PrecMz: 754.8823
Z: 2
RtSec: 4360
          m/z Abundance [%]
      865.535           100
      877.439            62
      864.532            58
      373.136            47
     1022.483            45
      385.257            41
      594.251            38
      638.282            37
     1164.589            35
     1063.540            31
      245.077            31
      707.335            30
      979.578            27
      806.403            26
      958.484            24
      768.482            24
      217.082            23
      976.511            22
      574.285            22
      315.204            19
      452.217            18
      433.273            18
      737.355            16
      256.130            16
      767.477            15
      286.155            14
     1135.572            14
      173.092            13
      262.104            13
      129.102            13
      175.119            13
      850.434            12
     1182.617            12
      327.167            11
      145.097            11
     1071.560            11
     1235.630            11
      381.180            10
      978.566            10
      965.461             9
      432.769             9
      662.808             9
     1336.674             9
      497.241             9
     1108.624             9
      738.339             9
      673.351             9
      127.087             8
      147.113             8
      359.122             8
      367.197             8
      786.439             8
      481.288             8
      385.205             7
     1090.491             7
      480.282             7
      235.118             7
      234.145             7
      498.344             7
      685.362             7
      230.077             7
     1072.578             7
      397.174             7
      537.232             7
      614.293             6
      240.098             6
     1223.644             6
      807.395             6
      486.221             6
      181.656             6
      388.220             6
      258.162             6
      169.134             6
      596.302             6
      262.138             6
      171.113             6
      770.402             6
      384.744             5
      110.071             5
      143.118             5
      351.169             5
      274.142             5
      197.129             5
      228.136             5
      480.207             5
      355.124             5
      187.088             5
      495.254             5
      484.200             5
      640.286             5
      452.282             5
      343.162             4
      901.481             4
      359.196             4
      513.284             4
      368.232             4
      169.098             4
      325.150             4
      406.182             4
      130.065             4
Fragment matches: 877.439 (y8), 594.251 (y5), 1164.589 (y11), 1063.540 (y10), 707.335 (y6), 806.403 (y7), 976.511 (y9), 574.285 (y11-NH3 2+), 256.130 (b3-H2O), 173.092 (b2), 175.119 (y1), 327.167 (b4-H2O), 145.097 (a2), 1235.630 (y12), 1336.674 (y13), 537.232 (y4), 274.142 (b3), 359.196 (internal-ATSV)
Candidates, best first:
* TATATSVAVIGMAC(+57.02)R, almost certain, 99%
Mods: carbamidomethylation on C14; Formula: C61H109N19O21S2; Calculated monoisotopic mass: 1507.7487 Da; Mass error: +0.9 ppm; Matched intensity: 27%; Protein: Mycolipanoate synthase (msl3, A0A089QRB9); Residues: 3-17; Taxon: Mycobacterium tuberculosis; Observed mass: 1507.750 Da; Residues the ladder does not order: T1-A2, M12-C14
Looks chimeric with: DEQIGDLVGEAM(+15.99)SK, charge 2, m/z 754.35; its peaks: 147.113 (y1), 234.145 (y2), 245.077 (b2), 373.136 (b3), 381.180 (y3), 452.217 (y4), 486.221 (b4), 638.282 (y6), 737.355 (y7), 850.434 (y8), 965.461 (y9), 1022.483 (y10), 1135.572 (y11)

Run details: Sample organism: Mycobacterium tuberculosis H37Rv. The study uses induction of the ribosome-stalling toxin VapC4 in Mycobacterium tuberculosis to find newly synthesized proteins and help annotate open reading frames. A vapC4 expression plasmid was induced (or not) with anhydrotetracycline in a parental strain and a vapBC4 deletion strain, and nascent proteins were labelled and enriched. The digesting enzyme was trypsin. The mass spectrometer used for acquisition was Orbitrap Eclipse.